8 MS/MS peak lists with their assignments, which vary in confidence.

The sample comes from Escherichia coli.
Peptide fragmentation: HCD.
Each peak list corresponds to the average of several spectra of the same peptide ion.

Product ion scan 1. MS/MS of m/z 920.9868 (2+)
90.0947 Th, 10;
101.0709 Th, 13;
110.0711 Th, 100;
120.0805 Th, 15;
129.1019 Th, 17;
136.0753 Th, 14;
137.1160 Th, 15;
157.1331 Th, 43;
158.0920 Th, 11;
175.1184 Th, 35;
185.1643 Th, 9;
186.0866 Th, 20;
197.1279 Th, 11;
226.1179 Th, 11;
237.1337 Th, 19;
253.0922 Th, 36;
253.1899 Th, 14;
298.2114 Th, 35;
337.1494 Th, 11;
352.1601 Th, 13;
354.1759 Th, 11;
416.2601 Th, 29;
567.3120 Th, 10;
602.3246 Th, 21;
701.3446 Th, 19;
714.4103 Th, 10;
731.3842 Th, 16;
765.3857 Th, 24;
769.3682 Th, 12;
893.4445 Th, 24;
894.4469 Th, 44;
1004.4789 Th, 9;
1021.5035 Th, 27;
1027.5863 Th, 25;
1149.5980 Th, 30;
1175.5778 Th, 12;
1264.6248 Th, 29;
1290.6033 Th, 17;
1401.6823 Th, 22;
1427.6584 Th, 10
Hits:
* (carb)-IAIVHDKQQYGEGLAR (very strong, 99%)
Theoretical neutral mass: 1839.9591 Da
Cleavages seen: 9 of 15
Assignments:
90.0947 Th, 10 = ?;
101.0709 Th, 13 = Imm-Q;
110.0711 Th, 100 = Imm-H;
120.0805 Th, 15 = ?;
129.1019 Th, 17 = a1;
136.0753 Th, 14 = Imm-Y;
137.1160 Th, 15 = ?;
157.1331 Th, 43 = ?;
158.0920 Th, 11 = y1-NH3;
175.1184 Th, 35 = y1;
185.1643 Th, 9 = ?;
186.0866 Th, 20 = ?;
197.1279 Th, 11 = ?;
226.1179 Th, 11 = ?;
237.1337 Th, 19 = internal VH;
253.0922 Th, 36 = internal HD;
253.1899 Th, 14 = ?;
298.2114 Th, 35 = ?;
337.1494 Th, 11 = ?;
352.1601 Th, 13 = internal VHD;
354.1759 Th, 11 = ?;
416.2601 Th, 29 = y4;
567.3120 Th, 10 = ?;
602.3246 Th, 21 = y6;
701.3446 Th, 19 = y12(2+);
714.4103 Th, 10 = ?;
731.3842 Th, 16 = ?;
765.3857 Th, 24 = y7;
769.3682 Th, 12 = ?;
893.4445 Th, 24 = y8;
894.4469 Th, 44 = ?;
1004.4789 Th, 9 = y9-NH3;
1021.5035 Th, 27 = y9;
1027.5863 Th, 25 = ?;
1149.5980 Th, 30 = y10;
1175.5778 Th, 12 = ?;
1264.6248 Th, 29 = y11;
1290.6033 Th, 17 = ?;
1401.6823 Th, 22 = y12;
1427.6584 Th, 10 = ?

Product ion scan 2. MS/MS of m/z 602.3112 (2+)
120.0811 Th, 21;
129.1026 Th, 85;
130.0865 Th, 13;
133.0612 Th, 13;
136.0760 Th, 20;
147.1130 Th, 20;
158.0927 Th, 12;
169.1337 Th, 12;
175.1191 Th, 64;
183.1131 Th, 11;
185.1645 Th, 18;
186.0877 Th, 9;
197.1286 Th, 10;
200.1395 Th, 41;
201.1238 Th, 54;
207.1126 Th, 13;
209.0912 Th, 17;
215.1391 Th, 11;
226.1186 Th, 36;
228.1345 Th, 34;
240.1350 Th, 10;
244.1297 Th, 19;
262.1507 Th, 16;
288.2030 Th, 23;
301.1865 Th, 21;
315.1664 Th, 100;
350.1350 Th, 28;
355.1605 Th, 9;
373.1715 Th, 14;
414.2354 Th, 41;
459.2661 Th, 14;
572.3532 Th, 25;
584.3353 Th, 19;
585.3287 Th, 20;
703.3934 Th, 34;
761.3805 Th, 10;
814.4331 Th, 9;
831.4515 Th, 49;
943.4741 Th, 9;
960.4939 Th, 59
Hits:
* DKEQMLNAVR (very strong, 99%)
Theoretical neutral mass: 1202.6078 Da
Cleavages seen: 6 of 9
Assignments:
120.0811 Th, 21 = ?;
129.1026 Th, 85 = ?;
130.0865 Th, 13 = ?;
133.0612 Th, 13 = ?;
136.0760 Th, 20 = ?;
147.1130 Th, 20 = ?;
158.0927 Th, 12 = y1-NH3;
169.1337 Th, 12 = ?;
175.1191 Th, 64 = y1;
183.1131 Th, 11 = ?;
185.1645 Th, 18 = ?;
186.0877 Th, 9 = ?;
197.1286 Th, 10 = ?;
200.1395 Th, 41 = ?;
201.1238 Th, 54 = ?;
207.1126 Th, 13 = ?;
209.0912 Th, 17 = ?;
215.1391 Th, 11 = ?;
226.1186 Th, 36 = b2-H2O;
228.1345 Th, 34 = ?;
240.1350 Th, 10 = ?;
244.1297 Th, 19 = b2;
262.1507 Th, 16 = ?;
288.2030 Th, 23 = ?;
301.1865 Th, 21 = ?;
315.1664 Th, 100 = ?;
350.1350 Th, 28 = ?;
355.1605 Th, 9 = b3-H2O;
373.1715 Th, 14 = b3;
414.2354 Th, 41 = ?;
459.2661 Th, 14 = y4;
572.3532 Th, 25 = y5;
584.3353 Th, 19 = ?;
585.3287 Th, 20 = ?;
703.3934 Th, 34 = y6;
761.3805 Th, 10 = ?;
814.4331 Th, 9 = ?;
831.4515 Th, 49 = y7;
943.4741 Th, 9 = y8-NH3;
960.4939 Th, 59 = y8

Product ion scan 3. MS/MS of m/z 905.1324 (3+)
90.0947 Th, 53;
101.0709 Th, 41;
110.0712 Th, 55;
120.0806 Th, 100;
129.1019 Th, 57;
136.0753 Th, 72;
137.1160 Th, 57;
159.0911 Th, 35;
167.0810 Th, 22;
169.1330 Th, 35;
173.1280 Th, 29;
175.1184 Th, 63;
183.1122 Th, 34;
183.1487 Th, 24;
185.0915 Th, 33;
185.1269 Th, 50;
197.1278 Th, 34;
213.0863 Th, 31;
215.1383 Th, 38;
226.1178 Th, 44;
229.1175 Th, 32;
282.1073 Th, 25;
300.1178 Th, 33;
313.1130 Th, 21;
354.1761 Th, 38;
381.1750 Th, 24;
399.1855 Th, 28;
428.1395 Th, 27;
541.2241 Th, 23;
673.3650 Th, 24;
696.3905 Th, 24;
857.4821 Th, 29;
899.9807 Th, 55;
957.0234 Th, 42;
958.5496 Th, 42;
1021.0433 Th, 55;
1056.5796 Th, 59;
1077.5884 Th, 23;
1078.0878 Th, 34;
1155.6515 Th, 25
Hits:
* LDDN(deam)TIEISVTPNRADC(cam)LGIIGVAR (moderate, 80%)
* LDDNTIEISVTPN(deam)RADC(cam)LGIIGVAR (very weak, 10%)
Same sequence; the site is what is uncertain.
Assignments, taking the likeliest candidate:
90.0947 Th, 53 = ?;
101.0709 Th, 41 = ?;
110.0712 Th, 55 = ?;
120.0806 Th, 100 = ?;
129.1019 Th, 57 = ?;
136.0753 Th, 72 = ?;
137.1160 Th, 57 = ?;
159.0911 Th, 35 = ?;
167.0810 Th, 22 = ?;
169.1330 Th, 35 = ?;
173.1280 Th, 29 = ?;
175.1184 Th, 63 = y1;
183.1122 Th, 34 = ?;
183.1487 Th, 24 = ?;
185.0915 Th, 33 = ?;
185.1269 Th, 50 = ?;
197.1278 Th, 34 = ?;
213.0863 Th, 31 = ?;
215.1383 Th, 38 = ?;
226.1178 Th, 44 = ?;
229.1175 Th, 32 = b2;
282.1073 Th, 25 = ?;
300.1178 Th, 33 = ?;
313.1130 Th, 21 = ?;
354.1761 Th, 38 = ?;
381.1750 Th, 24 = ?;
399.1855 Th, 28 = ?;
428.1395 Th, 27 = ?;
541.2241 Th, 23 = ?;
673.3650 Th, 24 = ?;
696.3905 Th, 24 = ?;
857.4821 Th, 29 = ?;
899.9807 Th, 55 = y17(2+);
957.0234 Th, 42 = ?;
958.5496 Th, 42 = y9;
1021.0433 Th, 55 = y19(2+);
1056.5796 Th, 59 = ?;
1077.5884 Th, 23 = y20(2+);
1078.0878 Th, 34 = y20(2+) M+1;
1155.6515 Th, 25 = ?

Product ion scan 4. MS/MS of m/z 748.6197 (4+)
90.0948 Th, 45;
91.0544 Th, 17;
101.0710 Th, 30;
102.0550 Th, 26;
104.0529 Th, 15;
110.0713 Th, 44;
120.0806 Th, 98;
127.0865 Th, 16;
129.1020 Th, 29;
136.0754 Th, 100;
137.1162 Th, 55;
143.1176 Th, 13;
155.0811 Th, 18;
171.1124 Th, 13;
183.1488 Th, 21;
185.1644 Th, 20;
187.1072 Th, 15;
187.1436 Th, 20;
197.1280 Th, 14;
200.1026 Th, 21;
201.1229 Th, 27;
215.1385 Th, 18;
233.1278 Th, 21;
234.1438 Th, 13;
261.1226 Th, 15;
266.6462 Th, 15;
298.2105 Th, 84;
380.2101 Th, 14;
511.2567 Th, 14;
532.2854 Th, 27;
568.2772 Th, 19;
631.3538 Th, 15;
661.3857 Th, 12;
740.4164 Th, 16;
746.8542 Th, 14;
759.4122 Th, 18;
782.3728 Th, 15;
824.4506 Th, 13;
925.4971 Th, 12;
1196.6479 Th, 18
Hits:
* HR(+10)LDVQFDNVEEAIAMSAMYAANHLK(+8) (strong, 90%)
Theoretical neutral mass: 2990.4498 Da
Cleavages seen: 9 of 25
Assignments:
90.0948 Th, 45 = ?;
91.0544 Th, 17 = ?;
101.0710 Th, 30 = Imm-Q;
102.0550 Th, 26 = Imm-E;
104.0529 Th, 15 = Imm-M;
110.0713 Th, 44 = Imm-H;
120.0806 Th, 98 = Imm-F;
127.0865 Th, 16 = ?;
129.1020 Th, 29 = ?;
136.0754 Th, 100 = Imm-Y;
137.1162 Th, 55 = y1-H2O;
143.1176 Th, 13 = ?;
155.0811 Th, 18 = ?;
171.1124 Th, 13 = ?;
183.1488 Th, 21 = ?;
185.1644 Th, 20 = ?;
187.1072 Th, 15 = ?;
187.1436 Th, 20 = ?;
197.1280 Th, 14 = ?;
200.1026 Th, 21 = ?;
201.1229 Th, 27 = ?;
215.1385 Th, 18 = ?;
233.1278 Th, 21 = ?;
234.1438 Th, 13 = ?;
261.1226 Th, 15 = ?;
266.6462 Th, 15 = b4(2+);
298.2105 Th, 84 = ?;
380.2101 Th, 14 = b6(2+);
511.2567 Th, 14 = b8(2+);
532.2854 Th, 27 = b4;
568.2772 Th, 19 = b9(2+);
631.3538 Th, 15 = b5;
661.3857 Th, 12 = y6;
740.4164 Th, 16 = ?;
746.8542 Th, 14 = b12(2+);
759.4122 Th, 18 = b6;
782.3728 Th, 15 = b13(2+);
824.4506 Th, 13 = y7;
925.4971 Th, 12 = ?;
1196.6479 Th, 18 = ?

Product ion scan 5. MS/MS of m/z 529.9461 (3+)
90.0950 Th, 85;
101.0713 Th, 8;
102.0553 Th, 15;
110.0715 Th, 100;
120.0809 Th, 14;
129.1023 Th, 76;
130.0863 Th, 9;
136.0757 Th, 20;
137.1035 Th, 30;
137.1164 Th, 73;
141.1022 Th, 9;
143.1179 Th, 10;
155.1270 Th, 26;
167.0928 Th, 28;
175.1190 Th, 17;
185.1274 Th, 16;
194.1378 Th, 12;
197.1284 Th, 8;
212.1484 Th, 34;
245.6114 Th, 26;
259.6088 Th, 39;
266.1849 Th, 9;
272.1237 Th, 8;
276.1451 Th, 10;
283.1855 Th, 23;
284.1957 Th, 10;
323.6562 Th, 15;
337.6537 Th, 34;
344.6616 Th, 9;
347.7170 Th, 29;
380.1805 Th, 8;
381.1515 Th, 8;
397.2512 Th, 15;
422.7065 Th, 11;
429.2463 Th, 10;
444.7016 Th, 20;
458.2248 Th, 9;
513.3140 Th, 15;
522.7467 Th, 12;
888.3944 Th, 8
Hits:
* GVHEGH(cam)VAAE(cam)VIAGK (very weak, 35%)
* GVH(cam)EGHVAAE(cam)VIAGK (very weak, 15%)
* GVHE(cam)GHVAAE(cam)VIAGK (very weak, 5%)
Same sequence; the site is what is uncertain.
Assignments, taking the likeliest candidate:
90.0950 Th, 85 = ?;
101.0713 Th, 8 = ?;
102.0553 Th, 15 = Imm-E;
110.0715 Th, 100 = Imm-H;
120.0809 Th, 14 = ?;
129.1023 Th, 76 = a2;
130.0863 Th, 9 = y1-NH3;
136.0757 Th, 20 = ?;
137.1035 Th, 30 = ?;
137.1164 Th, 73 = ?;
141.1022 Th, 9 = ?;
143.1179 Th, 10 = ?;
155.1270 Th, 26 = ?;
167.0928 Th, 28 = ?;
175.1190 Th, 17 = ?;
185.1274 Th, 16 = ?;
194.1378 Th, 12 = ?;
197.1284 Th, 8 = ?;
212.1484 Th, 34 = ?;
245.6114 Th, 26 = ?;
259.6088 Th, 39 = ?;
266.1849 Th, 9 = ?;
272.1237 Th, 8 = ?;
276.1451 Th, 10 = b3-H2O;
283.1855 Th, 23 = ?;
284.1957 Th, 10 = internal VIA;
323.6562 Th, 15 = ?;
337.6537 Th, 34 = b6(2+);
344.6616 Th, 9 = ?;
347.7170 Th, 29 = ?;
380.1805 Th, 8 = ?;
381.1515 Th, 8 = internal EGH(cam);
397.2512 Th, 15 = ?;
422.7065 Th, 11 = b8(2+);
429.2463 Th, 10 = ?;
444.7016 Th, 20 = ?;
458.2248 Th, 9 = b9(2+);
513.3140 Th, 15 = ?;
522.7467 Th, 12 = ?;
888.3944 Th, 8 = ?

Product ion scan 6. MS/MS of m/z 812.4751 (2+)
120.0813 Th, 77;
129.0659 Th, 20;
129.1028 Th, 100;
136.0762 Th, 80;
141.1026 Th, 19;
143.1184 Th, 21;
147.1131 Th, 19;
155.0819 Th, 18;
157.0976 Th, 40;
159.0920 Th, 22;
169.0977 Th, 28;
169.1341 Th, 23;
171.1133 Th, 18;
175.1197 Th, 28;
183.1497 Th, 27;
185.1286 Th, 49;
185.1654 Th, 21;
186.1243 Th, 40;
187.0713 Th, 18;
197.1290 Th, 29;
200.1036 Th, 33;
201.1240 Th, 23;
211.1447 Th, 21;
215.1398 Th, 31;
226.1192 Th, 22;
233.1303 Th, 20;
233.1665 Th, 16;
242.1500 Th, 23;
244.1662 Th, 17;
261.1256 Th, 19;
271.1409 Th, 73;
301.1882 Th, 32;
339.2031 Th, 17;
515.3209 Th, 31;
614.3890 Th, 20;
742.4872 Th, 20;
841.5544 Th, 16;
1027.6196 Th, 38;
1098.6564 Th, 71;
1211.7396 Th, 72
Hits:
* (carb)-GVNVLADAVKVTLGPK (very strong, 99%)
Theoretical neutral mass: 1622.9356 Da
Cleavages seen: 11 of 15
Assignments:
120.0813 Th, 77 = ?;
129.0659 Th, 20 = ?;
129.1028 Th, 100 = y1-H2O;
136.0762 Th, 80 = ?;
141.1026 Th, 19 = ?;
143.1184 Th, 21 = ?;
147.1131 Th, 19 = y1;
155.0819 Th, 18 = ?;
157.0976 Th, 40 = ?;
159.0920 Th, 22 = ?;
169.0977 Th, 28 = ?;
169.1341 Th, 23 = ?;
171.1133 Th, 18 = ?;
175.1197 Th, 28 = ?;
183.1497 Th, 27 = ?;
185.1286 Th, 49 = ?;
185.1654 Th, 21 = ?;
186.1243 Th, 40 = ?;
187.0713 Th, 18 = ?;
197.1290 Th, 29 = ?;
200.1036 Th, 33 = b2;
201.1240 Th, 23 = ?;
211.1447 Th, 21 = ?;
215.1398 Th, 31 = ?;
226.1192 Th, 22 = ?;
233.1303 Th, 20 = ?;
233.1665 Th, 16 = ?;
242.1500 Th, 23 = ?;
244.1662 Th, 17 = y2;
261.1256 Th, 19 = ?;
271.1409 Th, 73 = ?;
301.1882 Th, 32 = y3;
339.2031 Th, 17 = ?;
515.3209 Th, 31 = y5;
614.3890 Th, 20 = y6;
742.4872 Th, 20 = y7;
841.5544 Th, 16 = y8;
1027.6196 Th, 38 = y10;
1098.6564 Th, 71 = y11;
1211.7396 Th, 72 = y12

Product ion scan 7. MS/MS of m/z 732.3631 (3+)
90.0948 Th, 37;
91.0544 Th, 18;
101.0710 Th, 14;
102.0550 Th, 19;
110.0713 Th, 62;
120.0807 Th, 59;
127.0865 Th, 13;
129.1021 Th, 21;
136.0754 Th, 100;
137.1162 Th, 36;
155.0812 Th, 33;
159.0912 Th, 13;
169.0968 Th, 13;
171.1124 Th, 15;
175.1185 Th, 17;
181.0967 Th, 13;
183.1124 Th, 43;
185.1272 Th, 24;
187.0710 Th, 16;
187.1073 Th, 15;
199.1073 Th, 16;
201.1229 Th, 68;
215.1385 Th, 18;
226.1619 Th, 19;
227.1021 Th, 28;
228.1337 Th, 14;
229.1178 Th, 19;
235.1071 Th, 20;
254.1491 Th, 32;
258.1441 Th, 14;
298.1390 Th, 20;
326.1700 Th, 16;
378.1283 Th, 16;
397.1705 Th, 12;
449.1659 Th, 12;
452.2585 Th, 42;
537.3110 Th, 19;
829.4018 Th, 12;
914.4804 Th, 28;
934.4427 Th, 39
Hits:
* EVADFDISVAAYPEVHPEAK(+8) (weak, 60%)
Assignments:
90.0948 Th, 37 = ?;
91.0544 Th, 18 = ?;
101.0710 Th, 14 = ?;
102.0550 Th, 19 = a1;
110.0713 Th, 62 = Imm-H;
120.0807 Th, 59 = Imm-F;
127.0865 Th, 13 = ?;
129.1021 Th, 21 = ?;
136.0754 Th, 100 = Imm-Y;
137.1162 Th, 36 = y1-H2O;
155.0812 Th, 33 = ?;
159.0912 Th, 13 = ?;
169.0968 Th, 13 = y3-H2O(2+);
171.1124 Th, 15 = internal VA;
175.1185 Th, 17 = ?;
181.0967 Th, 13 = ?;
183.1124 Th, 43 = ?;
185.1272 Th, 24 = ?;
187.0710 Th, 16 = internal AD;
187.1073 Th, 15 = internal SV;
199.1073 Th, 16 = internal PE-CO;
201.1229 Th, 68 = a2;
215.1385 Th, 18 = ?;
226.1619 Th, 19 = y2;
227.1021 Th, 28 = internal PE;
228.1337 Th, 14 = ?;
229.1178 Th, 19 = b2;
235.1071 Th, 20 = internal AY;
254.1491 Th, 32 = ?;
258.1441 Th, 14 = internal SVA;
298.1390 Th, 20 = internal PEA;
326.1700 Th, 16 = internal PEV;
378.1283 Th, 16 = internal DFD;
397.1705 Th, 12 = b4-H2O;
449.1659 Th, 12 = internal ADFD;
452.2585 Th, 42 = y4;
537.3110 Th, 19 = ?;
829.4018 Th, 12 = ?;
914.4804 Th, 28 = y8;
934.4427 Th, 39 = ?

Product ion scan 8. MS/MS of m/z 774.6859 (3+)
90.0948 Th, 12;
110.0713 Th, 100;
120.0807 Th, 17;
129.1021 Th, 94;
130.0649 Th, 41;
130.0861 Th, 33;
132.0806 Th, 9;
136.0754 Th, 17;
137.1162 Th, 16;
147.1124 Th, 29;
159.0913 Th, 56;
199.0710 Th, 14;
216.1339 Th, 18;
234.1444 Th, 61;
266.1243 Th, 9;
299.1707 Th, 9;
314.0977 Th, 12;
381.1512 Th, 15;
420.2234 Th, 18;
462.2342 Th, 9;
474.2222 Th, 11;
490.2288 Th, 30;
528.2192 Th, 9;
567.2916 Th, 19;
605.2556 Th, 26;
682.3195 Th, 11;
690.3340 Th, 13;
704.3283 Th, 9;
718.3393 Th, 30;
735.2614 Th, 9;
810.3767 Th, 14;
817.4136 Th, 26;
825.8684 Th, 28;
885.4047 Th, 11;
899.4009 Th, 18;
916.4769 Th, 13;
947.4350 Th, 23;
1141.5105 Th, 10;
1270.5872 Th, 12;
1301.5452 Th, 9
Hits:
* KYDM(cam)DLVVC(cam)GHHQDFWSK (moderate, 75%)
* KYDMD(cam)LVVC(cam)GHHQDFWSK (very weak, 5%)
* KYD(cam)MDLVVC(cam)GHHQDFWSK (very weak, 5%)
Same sequence; the site is what is uncertain.
Assignments, taking the likeliest candidate:
90.0948 Th, 12 = ?;
110.0713 Th, 100 = Imm-H;
120.0807 Th, 17 = Imm-F;
129.1021 Th, 94 = y1-H2O;
130.0649 Th, 41 = ?;
130.0861 Th, 33 = y1-NH3;
132.0806 Th, 9 = ?;
136.0754 Th, 17 = Imm-Y;
137.1162 Th, 16 = ?;
147.1124 Th, 29 = y1;
159.0913 Th, 56 = Imm-W;
199.0710 Th, 14 = ?;
216.1339 Th, 18 = y2-H2O;
234.1444 Th, 61 = y2;
266.1243 Th, 9 = internal HQ;
299.1707 Th, 9 = ?;
314.0977 Th, 12 = ?;
381.1512 Th, 15 = internal HQD;
420.2234 Th, 18 = y3;
462.2342 Th, 9 = ?;
474.2222 Th, 11 = y7(2+);
490.2288 Th, 30 = ?;
528.2192 Th, 9 = internal HQDF;
567.2916 Th, 19 = y4;
605.2556 Th, 26 = ?;
682.3195 Th, 11 = y5;
690.3340 Th, 13 = ?;
704.3283 Th, 9 = ?;
718.3393 Th, 30 = ?;
735.2614 Th, 9 = ?;
810.3767 Th, 14 = y6;
817.4136 Th, 26 = ?;
825.8684 Th, 28 = ?;
885.4047 Th, 11 = ?;
899.4009 Th, 18 = ?;
916.4769 Th, 13 = ?;
947.4350 Th, 23 = y7;
1141.5105 Th, 10 = y9;
1270.5872 Th, 12 = ?;
1301.5452 Th, 9 = y10